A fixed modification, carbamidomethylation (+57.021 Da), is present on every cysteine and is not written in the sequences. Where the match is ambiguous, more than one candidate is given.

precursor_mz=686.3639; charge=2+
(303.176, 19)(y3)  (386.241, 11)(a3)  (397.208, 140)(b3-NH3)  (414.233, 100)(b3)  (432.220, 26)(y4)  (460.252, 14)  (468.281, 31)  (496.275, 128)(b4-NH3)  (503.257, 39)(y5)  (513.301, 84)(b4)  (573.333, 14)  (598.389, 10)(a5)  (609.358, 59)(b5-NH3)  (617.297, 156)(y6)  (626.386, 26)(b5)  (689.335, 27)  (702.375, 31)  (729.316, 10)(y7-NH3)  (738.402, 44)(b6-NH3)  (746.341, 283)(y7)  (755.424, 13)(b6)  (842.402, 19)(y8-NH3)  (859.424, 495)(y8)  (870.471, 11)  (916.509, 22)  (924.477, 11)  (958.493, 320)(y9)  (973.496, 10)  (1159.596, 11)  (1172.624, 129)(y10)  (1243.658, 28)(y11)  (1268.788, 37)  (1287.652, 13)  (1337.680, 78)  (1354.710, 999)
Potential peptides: {"QAK(hib)VLENAEGAR": "90%"}
PTMs: hydroxyisobutyrylation on K3; Molecular formula: C57H98N18O21; Calculated mass: 1370.7154 Da; Precursor mass error: -1.6 ppm; Bond coverage: 9 of 11; Source protein: Stress-70 protein, mitochondrial (Hspa9, P38647); Species: Mus musculus; Observed mass: 1370.713 Da; Order not fixed by the main ion series: G10-R12

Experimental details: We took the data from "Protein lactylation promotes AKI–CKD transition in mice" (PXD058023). In terms of species, the sample is from Mus musculus. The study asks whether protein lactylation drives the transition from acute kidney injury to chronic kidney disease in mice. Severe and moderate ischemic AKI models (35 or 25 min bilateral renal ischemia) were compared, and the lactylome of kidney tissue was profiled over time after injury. The sample: material: kidney. The proteins were cleaved with trypsin. Mass spectrometer: timsTOF Pro. Processing: isotope clusters collapsed and converted to charge 1; other peaks left as measured.